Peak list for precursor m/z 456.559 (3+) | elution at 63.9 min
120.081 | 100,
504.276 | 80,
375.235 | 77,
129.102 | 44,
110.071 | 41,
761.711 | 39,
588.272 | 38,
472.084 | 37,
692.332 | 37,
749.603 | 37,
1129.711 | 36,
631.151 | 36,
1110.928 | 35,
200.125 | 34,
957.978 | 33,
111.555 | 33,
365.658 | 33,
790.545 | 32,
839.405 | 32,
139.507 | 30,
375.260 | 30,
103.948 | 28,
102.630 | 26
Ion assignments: 375.235 is y3 | 504.276 is y4 | 692.332 is y6 | 839.405 is y7 | 588.272 is b11-H2O²⁺ | 120.081 is Imm-F
Candidate sequences:
1. IGKDDFGMESLR: 90%
Molecular formula: C58H94N16O20S; Calculated monoisotopic mass: 1366.6551 Da; Explained intensity: 38%; Backbone bonds with an ion: 4 of 11; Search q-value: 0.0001; Protein: Alpha-aminoadipic semialdehyde synthase, mitochondrial (AASS, A0A671V437); Residues: 856-867; Observed mass: 1366.655 Da; Order not shown by the fragments: I1-D5, G7-M8, S10-R12

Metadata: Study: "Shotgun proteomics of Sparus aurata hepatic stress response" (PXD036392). The sample was obtained from Sparus aurata. Sample conditions: material: liver; trial: net handling; time: 45 days. Proteins were proteolysed with trypsin. MS/MS acquired on Q Exactive.